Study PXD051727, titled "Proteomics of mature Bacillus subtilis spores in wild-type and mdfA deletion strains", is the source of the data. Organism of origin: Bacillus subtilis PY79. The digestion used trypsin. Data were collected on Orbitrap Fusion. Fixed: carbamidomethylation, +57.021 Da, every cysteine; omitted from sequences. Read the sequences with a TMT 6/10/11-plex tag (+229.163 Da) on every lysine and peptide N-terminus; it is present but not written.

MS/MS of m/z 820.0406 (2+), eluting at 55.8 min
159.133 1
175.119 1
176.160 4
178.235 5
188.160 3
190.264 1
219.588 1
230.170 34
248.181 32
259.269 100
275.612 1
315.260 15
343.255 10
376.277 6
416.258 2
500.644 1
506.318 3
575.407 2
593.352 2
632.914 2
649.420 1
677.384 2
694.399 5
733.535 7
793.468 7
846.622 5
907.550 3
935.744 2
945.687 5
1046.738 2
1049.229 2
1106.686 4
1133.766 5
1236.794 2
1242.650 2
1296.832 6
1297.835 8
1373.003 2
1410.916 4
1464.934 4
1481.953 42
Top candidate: IYSTVLKK
P(correct): 99%
Chemical formula: C69[13C]12H138N13[15N]3O18
Error: -1.4 ppm
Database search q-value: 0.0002
Protein: CTP synthase (pyrG, P13242)
Protein's organism: Bacillus subtilis
Order not fixed by the main ion series: none
Peak labels: [(230.17, "whole tag"), (315.26, "a1"), (343.26, "b1"), (376.28, "y1"), (506.32, "b2"), (593.35, "b3"), (694.40, "b4"), (733.54, "y2"), (793.47, "b5"), (846.62, "y3"), (945.69, "y4"), (1046.74, "y5"), (1133.77, "y6"), (1296.83, "y7"), (1297.84, "y7 isotope")]